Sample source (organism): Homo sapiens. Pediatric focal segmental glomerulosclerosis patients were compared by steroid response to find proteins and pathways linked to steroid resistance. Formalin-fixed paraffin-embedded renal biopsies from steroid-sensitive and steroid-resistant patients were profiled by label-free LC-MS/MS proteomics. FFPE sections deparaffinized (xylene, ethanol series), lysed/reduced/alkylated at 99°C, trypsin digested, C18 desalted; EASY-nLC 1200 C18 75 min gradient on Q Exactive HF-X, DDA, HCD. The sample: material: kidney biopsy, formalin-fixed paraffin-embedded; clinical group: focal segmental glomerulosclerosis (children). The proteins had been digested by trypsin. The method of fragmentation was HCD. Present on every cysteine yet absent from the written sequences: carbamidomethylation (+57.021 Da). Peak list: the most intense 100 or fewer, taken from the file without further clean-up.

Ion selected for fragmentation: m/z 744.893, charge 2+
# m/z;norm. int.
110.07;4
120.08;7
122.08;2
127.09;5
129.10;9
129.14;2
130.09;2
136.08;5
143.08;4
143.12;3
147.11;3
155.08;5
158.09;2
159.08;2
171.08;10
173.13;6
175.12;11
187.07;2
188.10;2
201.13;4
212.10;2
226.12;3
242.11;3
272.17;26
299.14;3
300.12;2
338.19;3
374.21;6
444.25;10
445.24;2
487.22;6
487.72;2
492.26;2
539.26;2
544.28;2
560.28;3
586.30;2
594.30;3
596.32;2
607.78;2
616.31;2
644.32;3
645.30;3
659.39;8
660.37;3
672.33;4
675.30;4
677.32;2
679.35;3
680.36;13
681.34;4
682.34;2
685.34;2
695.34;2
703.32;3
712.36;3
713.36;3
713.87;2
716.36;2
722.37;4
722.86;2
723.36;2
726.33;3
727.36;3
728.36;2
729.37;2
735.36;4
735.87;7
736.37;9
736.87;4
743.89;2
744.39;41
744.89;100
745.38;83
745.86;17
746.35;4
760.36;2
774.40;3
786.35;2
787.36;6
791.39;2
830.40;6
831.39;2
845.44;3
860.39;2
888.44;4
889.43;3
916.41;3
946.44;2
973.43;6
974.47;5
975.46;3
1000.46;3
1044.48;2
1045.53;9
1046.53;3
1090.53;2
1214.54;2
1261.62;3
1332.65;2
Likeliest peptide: K[+28.0313]ATDAEADVASLNR
Certainty: low
Not ruled out: [+28.0313]-KATDAEADVASLNR - very low
These differ only in where the modification sits.
Measured neutral mass: 1487.771 Da
Fragment annotation for the first candidate:
  175.12 y1
  659.39 y6
  774.40 y7
  845.44 y8
  1045.53 y10
  1261.62 y12
  1332.65 y13
  444.25 b4
  644.32 b6
  830.40 b8
  158.09 y1-NH3
  129.14 a1
  735.87 prec-H2O++
  736.37 prec-NH3++
  744.89 prec++
  736.87 prec-NH3++ M+1
  831.39 b8 M+1
  1046.53 y10 M+1